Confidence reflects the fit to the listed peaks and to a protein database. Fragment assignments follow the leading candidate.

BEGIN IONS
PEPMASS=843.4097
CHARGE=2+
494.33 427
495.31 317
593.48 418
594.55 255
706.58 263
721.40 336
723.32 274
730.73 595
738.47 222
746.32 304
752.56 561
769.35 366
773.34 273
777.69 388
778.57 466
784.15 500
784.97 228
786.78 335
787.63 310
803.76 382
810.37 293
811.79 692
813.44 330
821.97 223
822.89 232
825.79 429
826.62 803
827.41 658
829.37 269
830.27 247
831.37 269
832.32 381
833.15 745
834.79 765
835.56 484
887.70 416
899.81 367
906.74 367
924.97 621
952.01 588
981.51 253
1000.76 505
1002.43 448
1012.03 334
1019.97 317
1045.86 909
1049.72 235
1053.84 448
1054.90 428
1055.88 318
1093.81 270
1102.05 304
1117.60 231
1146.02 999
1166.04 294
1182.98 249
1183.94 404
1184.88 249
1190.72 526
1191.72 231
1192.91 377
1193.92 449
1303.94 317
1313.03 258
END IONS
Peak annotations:
494.33	y4
593.48	y5 +V
706.58	y6 +L
777.69	y7 +A
906.74	y8 +E
1053.84	y9 +F
1093.81	b9
834.79	precursor-18(2+)
First choice: LNM(+15.99)EEFEALVAEFK (very high, 99%)
Formula: C76H116N16O25S
Mass error: +1.8 ppm
Explained intensity: 13%
Bond coverage: 6 of 13
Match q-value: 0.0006
From protein: magnesium-protoporphyrin IX monomethyl ester (oxidative) cyclase (SELMODRAFT_267431, D8RHD5)
Species: Selaginella moellendorffii
Residues the ladder does not order: L1-E5, A11-K14

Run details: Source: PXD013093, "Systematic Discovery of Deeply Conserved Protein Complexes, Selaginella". This one is from Selaginella moellendorffii. Experimental condition: run type: fraction series; material: green tissue; extract: native protein extract, size exclusion chromatography; fraction: SEC fraction 04. Proteins were cut into peptides with trypsin. Which instrument? Orbitrap Fusion Lumos. Fragment m/z values are accurate only to about 0.5.